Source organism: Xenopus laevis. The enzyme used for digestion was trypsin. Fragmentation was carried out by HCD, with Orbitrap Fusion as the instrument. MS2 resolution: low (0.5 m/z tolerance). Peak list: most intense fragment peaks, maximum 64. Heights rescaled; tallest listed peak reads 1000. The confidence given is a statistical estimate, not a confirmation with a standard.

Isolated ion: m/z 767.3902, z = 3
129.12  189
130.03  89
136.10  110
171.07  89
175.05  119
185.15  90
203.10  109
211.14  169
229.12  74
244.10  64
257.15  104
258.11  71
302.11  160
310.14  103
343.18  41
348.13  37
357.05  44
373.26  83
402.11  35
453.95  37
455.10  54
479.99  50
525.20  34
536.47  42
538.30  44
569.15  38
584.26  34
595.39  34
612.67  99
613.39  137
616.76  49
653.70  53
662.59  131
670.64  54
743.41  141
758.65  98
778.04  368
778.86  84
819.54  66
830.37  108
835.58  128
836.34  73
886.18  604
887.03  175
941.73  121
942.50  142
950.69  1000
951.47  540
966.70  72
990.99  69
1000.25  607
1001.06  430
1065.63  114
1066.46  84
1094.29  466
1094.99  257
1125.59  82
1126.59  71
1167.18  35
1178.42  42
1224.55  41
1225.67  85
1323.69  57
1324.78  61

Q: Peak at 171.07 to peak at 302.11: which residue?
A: Gap: 131.04 | Match: methionine (M) | Residue mass: 131.04

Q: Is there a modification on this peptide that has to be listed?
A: No modification to report.

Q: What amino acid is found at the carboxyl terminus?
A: Arginine, symbol R.

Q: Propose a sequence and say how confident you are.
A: LGMVETDSQDRPLDEVQVLR
Est. probability: 99%
Lower-ranked matches: n/a

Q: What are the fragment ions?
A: b2+ at 171.07 | y1+ at 175.05 | b3+ at 302.11 | a4+ at 373.26 | y10++ at 612.67 | b11++ at 616.76 | y11++ at 670.64 | y6+ at 743.41 | y13++ at 778.04 | y14++ at 835.58 | y15++ at 886.18 | y16++ at 950.69 | y17-H2O++ at 990.99 | y17++ at 1000.25 | y18++ at 1065.63 | y19++ at 1094.29 | y10+ at 1224.55

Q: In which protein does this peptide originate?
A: Peptidyl-prolyl cis-trans isomerase (LOC398596, Q7ZZW0), residues 144 to 163 (shared; other genes: 1).

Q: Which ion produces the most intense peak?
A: For m/z 950.69, the assignment is y16++: the last 16 residues (ETDSQDRPLDEVQVLR), charge 2+.

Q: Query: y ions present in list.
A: y1, y6, y10, y11, y13, y14, y15, y16, y17, y18 and y19.

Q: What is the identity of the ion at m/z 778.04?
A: The signal at m/z 778.04 corresponds to y13++, namely the last 13 residues (SQDRPLDEVQVLR), charge 2+.